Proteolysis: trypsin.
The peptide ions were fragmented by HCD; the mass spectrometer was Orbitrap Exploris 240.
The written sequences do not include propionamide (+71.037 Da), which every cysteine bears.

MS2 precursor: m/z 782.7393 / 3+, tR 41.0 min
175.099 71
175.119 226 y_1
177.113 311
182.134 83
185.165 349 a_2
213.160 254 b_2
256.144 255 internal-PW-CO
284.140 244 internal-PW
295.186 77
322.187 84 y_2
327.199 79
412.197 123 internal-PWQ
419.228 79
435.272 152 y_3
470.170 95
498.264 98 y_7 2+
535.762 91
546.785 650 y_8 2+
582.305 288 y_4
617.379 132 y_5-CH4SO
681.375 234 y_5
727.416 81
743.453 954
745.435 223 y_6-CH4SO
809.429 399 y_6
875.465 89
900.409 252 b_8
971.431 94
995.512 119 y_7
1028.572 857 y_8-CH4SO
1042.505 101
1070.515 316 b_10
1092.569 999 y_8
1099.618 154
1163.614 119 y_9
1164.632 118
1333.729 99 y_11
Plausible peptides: {"IVEGWDAELGLAPWQVM[+15.9949]IFR": "confident, 99%"}
Calculated monoisotopic mass: 2345.1878 Da | Precursor mass error: +3.5 ppm | Backbone bonds with an ion: 13 of 19 | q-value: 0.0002 | Neutral mass: 2345.196 Da | Order not shown by the fragments: I1-V2, E3-E8